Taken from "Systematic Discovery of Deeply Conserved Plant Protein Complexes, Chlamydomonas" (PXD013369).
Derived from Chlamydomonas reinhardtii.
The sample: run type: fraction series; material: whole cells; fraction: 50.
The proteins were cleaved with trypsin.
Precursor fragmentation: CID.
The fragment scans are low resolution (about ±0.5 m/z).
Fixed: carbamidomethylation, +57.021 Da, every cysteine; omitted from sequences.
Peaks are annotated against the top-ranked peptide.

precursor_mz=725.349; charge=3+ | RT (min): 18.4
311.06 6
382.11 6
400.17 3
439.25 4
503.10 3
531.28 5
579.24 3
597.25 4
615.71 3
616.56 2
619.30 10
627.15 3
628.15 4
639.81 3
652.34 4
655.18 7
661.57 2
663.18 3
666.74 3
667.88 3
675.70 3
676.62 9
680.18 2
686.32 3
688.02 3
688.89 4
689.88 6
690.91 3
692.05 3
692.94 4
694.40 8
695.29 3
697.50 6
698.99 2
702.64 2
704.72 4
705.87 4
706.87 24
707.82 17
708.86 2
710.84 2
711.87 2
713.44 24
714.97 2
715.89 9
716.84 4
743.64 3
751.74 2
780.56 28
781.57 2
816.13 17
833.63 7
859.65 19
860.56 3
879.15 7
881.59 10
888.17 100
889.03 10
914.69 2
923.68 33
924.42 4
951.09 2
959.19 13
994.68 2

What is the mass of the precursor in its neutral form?
It is 2173.025 Da, since (m/z − 1.00728) × 3 gives that value.

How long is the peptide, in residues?
Number of residues: 24.

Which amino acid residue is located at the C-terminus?
Lysine, written K.

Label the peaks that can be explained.
y(19)++	888.17
y(20)++	923.68
y(16)++	780.56
y(18)++	859.65
y(17)++	816.13
y(21)++	959.19
y(13)++	652.34
b(5)+	400.17

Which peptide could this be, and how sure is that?
EGAAAGSAGQAGEGSLAAGEKEQK
Estimated probability: 99%

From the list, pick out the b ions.
b5.

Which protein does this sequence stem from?
Uncharacterized protein (CHLRE_06g268450v5, A0A2K3DN52), residues 470 to 493.

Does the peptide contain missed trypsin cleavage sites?
1, located after K21.

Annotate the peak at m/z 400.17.
Ion b(5)+ is the peak at m/z 400.17: the first 5 residues (EGAAA), charge 1+.